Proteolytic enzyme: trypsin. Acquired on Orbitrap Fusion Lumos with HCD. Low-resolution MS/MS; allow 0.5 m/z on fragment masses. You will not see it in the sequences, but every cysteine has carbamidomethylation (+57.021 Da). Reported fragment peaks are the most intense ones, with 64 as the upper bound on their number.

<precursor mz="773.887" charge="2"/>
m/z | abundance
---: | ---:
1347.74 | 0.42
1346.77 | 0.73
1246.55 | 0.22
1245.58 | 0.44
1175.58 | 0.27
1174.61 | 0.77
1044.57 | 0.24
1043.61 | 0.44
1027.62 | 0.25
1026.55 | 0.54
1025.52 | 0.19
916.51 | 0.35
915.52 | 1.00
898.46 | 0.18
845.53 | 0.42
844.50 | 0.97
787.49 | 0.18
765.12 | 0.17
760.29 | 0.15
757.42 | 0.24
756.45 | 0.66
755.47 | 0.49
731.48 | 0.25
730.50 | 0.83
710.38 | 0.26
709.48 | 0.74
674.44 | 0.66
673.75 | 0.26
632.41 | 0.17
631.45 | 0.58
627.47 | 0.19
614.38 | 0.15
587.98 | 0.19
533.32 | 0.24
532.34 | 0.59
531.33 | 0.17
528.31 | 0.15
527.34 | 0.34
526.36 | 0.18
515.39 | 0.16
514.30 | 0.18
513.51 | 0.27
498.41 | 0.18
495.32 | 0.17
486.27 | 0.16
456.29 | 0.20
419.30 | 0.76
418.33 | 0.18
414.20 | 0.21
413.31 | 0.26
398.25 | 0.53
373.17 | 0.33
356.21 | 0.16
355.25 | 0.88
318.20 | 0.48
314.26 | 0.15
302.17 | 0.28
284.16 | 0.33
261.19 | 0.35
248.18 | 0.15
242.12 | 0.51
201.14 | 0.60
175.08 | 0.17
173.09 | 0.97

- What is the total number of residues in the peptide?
  Peptide length = 14 residues.

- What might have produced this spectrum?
  TVTAMQAGIFEHNK - 0.99

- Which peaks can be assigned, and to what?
  261.19  y2
398.25  y3
527.34  y4
674.44  y5
787.49  y6
844.50  y7
915.52  y8
1043.61  y9
1174.61  y10
587.98  y10²⁺
1245.58  y11
1346.77  y12
201.14  b2
302.17  b3
373.17  b4
760.29  b8
898.46  y8-NH3
1025.52  y9-H2O
284.16  b3-H2O
355.25  b4-H2O
486.27  b5-H2O
614.38  b6-H2O
173.09  a2
765.12  precursor-H2O²⁺
356.21  b4-H2O isotope
528.31  y4 isotope
845.53  y7 isotope
916.51  y8 isotope
1044.57  y9 isotope
1175.58  y10 isotope
1246.55  y11 isotope
1347.74  y12 isotope

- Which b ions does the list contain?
  b2, b3, b4 and b8.

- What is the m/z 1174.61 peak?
  What appears at m/z 1174.61 is y10, namely the last 10 residues (MQAGIFEHNK), charge 1+.